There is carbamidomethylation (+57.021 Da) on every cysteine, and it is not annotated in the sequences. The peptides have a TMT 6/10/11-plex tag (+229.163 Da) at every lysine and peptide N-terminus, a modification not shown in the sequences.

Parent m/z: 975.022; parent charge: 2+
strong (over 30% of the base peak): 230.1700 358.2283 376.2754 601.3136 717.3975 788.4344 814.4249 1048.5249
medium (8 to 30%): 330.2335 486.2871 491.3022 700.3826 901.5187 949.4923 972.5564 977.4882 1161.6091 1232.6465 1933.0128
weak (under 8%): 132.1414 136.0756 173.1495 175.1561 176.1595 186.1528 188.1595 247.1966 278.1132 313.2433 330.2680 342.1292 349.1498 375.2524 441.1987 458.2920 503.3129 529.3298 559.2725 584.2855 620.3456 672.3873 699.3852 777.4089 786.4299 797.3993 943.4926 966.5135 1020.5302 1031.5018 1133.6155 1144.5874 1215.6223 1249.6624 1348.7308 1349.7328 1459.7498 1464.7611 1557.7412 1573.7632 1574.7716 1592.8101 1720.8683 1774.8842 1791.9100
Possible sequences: {"QQDVNYALAPEDK": "very strong"}
Mods: only the fixed ones
Elemental formula: C80[13C]8H139N19[15N]2O28
Organism: Staphylococcus aureus
Precursor neutral mass: 1948.029 Da
Stretches of unproven order: none
Peaks accounted for: 376.2754 is y1; 491.3022 is y2; 620.3456 is y3; 717.3975 is y4; 788.4344 is y5; 901.5187 is y6; 972.5564 is y7; 1249.6624 is y9; 1348.7308 is y10; 358.2283 is b1; 486.2871 is b2; 601.3136 is b3; 700.3826 is b4; 814.4249 is b5; 977.4882 is b6; 1048.5249 is b7; 1161.6091 is b8; 1232.6465 is b9; 1573.7632 is b12; 699.3852 is y4-H2O; 584.2855 is b3-NH3; 797.3993 is b5-NH3; 1031.5018 is b7-NH3; 1144.5874 is b8-NH3; 1215.6223 is b9-NH3; 330.2335 is a1; 458.2920 is a2; 672.3873 is a4; 786.4299 is a5; 949.4923 is a6; 1020.5302 is a7; 1133.6155 is a8; 966.5135 is parent-NH3++; 278.1132 is internal NY; 342.1292 is internal PED; 349.1498 is internal NYA; 136.0756 is Imm-Y; 230.1700 is intact tag

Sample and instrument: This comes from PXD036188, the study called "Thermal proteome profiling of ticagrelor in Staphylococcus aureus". The sample was prepared from Staphylococcus aureus. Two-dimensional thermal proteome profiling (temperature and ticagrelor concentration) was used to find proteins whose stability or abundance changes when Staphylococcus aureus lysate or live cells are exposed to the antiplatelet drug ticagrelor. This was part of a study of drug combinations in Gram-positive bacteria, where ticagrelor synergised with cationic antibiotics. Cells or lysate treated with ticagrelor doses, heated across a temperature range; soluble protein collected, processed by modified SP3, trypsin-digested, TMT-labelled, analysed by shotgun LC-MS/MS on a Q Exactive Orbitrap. The sample: tmt mix: ticagrelor doses and temperatures (2D thermal proteome profiling). Protein cleavage by trypsin. Measurements were performed with Q Exactive as the instrument.